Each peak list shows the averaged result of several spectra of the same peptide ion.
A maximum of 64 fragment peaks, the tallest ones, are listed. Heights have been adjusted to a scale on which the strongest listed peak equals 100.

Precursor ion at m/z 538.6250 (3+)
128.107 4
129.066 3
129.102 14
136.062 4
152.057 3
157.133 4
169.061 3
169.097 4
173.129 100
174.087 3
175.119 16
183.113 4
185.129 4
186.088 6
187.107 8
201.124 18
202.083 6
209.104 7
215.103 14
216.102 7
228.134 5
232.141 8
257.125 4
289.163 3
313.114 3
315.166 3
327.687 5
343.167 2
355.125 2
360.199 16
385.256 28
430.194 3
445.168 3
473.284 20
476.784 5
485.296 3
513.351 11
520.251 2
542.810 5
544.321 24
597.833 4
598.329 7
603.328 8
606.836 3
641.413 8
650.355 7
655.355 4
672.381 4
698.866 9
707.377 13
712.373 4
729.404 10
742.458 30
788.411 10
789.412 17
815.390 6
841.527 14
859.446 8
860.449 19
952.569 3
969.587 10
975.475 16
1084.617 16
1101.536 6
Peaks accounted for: a2 (173.129), y6 (742.458), y3 (385.256), b2 (201.124), y1 (175.119), y9 (1084.617), y7 (841.527), y12²⁺ (707.377), y4 (513.351), y8 (969.587), y12-NH3²⁺ (698.866), y5 (641.413), y10-NH3²⁺ (598.329), y11²⁺ (650.355), internal-SQ (216.102), internal-NS (202.083), internal-QV (228.134), y9²⁺ (542.810), y8-NH3²⁺ (476.784), y10-H2O²⁺ (597.833), b2-H2O (183.113), internal-NSQD (445.168), y10²⁺ (606.836), y8²⁺ (485.296), b3 (315.166), internal-NS-CO (174.087), internal-DQV (343.167)
Rank 1: TVNSQDQVTQKPLR, probability 99%
PTMs: none | Molecular formula: C67H116N22O24 | Intensity explained: 55% | Backbone bonds with an ion: 11 of 13 | Protein match: DNA-binding protein Fis (fis, P0A6R3) | Species: Escherichia coli | Order taken from the database: T1-V2, P12-L13

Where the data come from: Species sampled: Escherichia coli. Dissociation method: HCD.